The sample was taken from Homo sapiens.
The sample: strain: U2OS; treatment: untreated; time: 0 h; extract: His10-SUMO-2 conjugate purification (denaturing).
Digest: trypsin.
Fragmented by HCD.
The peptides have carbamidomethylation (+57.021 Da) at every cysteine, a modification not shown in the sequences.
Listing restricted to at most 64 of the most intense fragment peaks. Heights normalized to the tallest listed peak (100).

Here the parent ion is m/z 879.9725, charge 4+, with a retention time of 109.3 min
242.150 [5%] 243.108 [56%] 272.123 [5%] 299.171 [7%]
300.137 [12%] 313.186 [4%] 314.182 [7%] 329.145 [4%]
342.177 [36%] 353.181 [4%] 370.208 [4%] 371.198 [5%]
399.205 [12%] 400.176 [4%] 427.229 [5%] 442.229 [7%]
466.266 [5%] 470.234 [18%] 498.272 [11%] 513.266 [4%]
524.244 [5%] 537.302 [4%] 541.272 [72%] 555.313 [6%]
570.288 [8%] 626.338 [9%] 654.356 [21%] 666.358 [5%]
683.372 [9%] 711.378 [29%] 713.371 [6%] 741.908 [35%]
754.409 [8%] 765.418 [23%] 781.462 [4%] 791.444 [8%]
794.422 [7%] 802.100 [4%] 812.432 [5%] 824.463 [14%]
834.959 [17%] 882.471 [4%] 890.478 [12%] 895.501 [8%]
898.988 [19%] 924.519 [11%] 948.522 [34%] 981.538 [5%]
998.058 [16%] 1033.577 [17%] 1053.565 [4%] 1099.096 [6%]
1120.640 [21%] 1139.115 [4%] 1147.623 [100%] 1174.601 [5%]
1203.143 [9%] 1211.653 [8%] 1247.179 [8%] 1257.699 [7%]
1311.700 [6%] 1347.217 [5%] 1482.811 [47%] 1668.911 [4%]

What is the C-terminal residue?
That is lysine (K).

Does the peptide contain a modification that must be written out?
Yes. Reportable: carbamylation on the N-terminus.

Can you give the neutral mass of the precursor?
3515.861 Da, the result of (m/z minus 1.00728) times 4.

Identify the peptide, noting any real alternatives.
1) (+43.01)-AQVQALGLAEAQPMAVVQSVPGAHPVPVYAFSIK - very high, 99%

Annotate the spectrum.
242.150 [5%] [ALG internal] 243.108 [56%] [b(2)] 272.123 [5%] [AEA internal] 299.171 [7%] [VQA internal]
300.137 [12%] [PMA internal] 313.186 [4%] [QAL internal] 314.182 [7%] [a(3)] 329.145 [4%] [EAQ internal]
342.177 [36%] [b(3)] 353.181 [4%] [?] 370.208 [4%] [QALG internal] 371.198 [5%] [?]
399.205 [12%] [PMAV internal] 400.176 [4%] [?] 427.229 [5%] [QVQA internal] 442.229 [7%] [?]
466.266 [5%] [?] 470.234 [18%] [b(4)] 498.272 [11%] [PMAVV internal] 513.266 [4%] [?]
524.244 [5%] [b(5)-NH3] 537.302 [4%] [?] 541.272 [72%] [b(5)] 555.313 [6%] [?]
570.288 [8%] [?] 626.338 [9%] [?] 654.356 [21%] [b(6)] 666.358 [5%] [?]
683.372 [9%] [?] 711.378 [29%] [b(7)] 713.371 [6%] [?] 741.908 [35%] [y(14)++]
754.409 [8%] [?] 765.418 [23%] [y(22)+++] 781.462 [4%] [?] 791.444 [8%] [y(15)++]
794.422 [7%] [?] 802.100 [4%] [?] 812.432 [5%] [?] 824.463 [14%] [b(8)]
834.959 [17%] [y(16)++] 882.471 [4%] [?] 890.478 [12%] [y(17)-NH3++] 895.501 [8%] [b(9)]
898.988 [19%] [y(17)++] 924.519 [11%] [y(8)] 948.522 [34%] [y(18)++] 981.538 [5%] [?]
998.058 [16%] [y(19)++] 1033.577 [17%] [y(20)++] 1053.565 [4%] [?] 1099.096 [6%] [y(21)++]
1120.640 [21%] [y(10)] 1139.115 [4%] [y(22)-NH3++] 1147.623 [100%] [y(22)++] 1174.601 [5%] [?]
1203.143 [9%] [y(23)-NH3++] 1211.653 [8%] [y(23)++] 1247.179 [8%] [y(24)++] 1257.699 [7%] [y(11)]
1311.700 [6%] [y(25)++] 1347.217 [5%] [y(26)++] 1482.811 [47%] [y(14)] 1668.911 [4%] [y(16)]